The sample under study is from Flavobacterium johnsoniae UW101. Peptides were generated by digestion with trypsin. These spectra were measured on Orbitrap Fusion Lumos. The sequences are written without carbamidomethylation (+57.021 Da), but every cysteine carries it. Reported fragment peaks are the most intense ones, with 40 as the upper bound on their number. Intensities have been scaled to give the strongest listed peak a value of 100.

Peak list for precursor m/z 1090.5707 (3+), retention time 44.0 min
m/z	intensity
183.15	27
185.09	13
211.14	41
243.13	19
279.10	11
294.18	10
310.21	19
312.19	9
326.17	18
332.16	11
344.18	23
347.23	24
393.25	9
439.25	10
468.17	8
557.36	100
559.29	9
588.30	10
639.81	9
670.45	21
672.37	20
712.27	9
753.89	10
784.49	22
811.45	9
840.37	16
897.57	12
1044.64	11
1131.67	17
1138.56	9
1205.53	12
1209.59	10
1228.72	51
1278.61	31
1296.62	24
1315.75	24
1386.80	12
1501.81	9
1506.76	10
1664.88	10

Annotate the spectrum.
mz,ion
557.36,y5+
1228.72,y11+
211.14,internal-PL
1278.61,b12-H2O+
183.15,internal-PL-CO
347.23,y3+
1315.75,y12+
1296.62,b12+
344.18,b3+
784.49,y7+
670.45,y6+
672.37,internal-PSFINL
243.13,b2+
310.21,internal-PLV
326.17,b3-H2O+
1131.67,y10+
185.09,internal-SP
897.57,y8+
1386.80,y13+
279.10,internal-YD
332.16,internal-PSF
1044.64,y9+
588.30,internal-PLVYD
753.89,b14++
1506.76,b14+
1209.59,b11+
439.25,b4-H2O+
1664.88,y15+
294.18,internal-PIT-H2O
639.81,b12-H2O++
559.29,internal-PSFIN
312.19,internal-PIT
1138.56,b10+
811.45,b7+
1501.81,y14+

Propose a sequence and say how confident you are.
1) LETLKPEPDDASPLVYDASPSFINLPITVK | 0.99

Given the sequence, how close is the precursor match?
The theoretical m/z is 1090.5779, which gives an error of -6.6 ppm.

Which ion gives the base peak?
m/z 557.36 is labelled y5+, which refers to the last 5 residues (PITVK), charge 1+.

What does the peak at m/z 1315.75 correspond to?
The ion observed at m/z 1315.75 is y12+. It represents the last 12 residues (SPSFINLPITVK), charge 1+.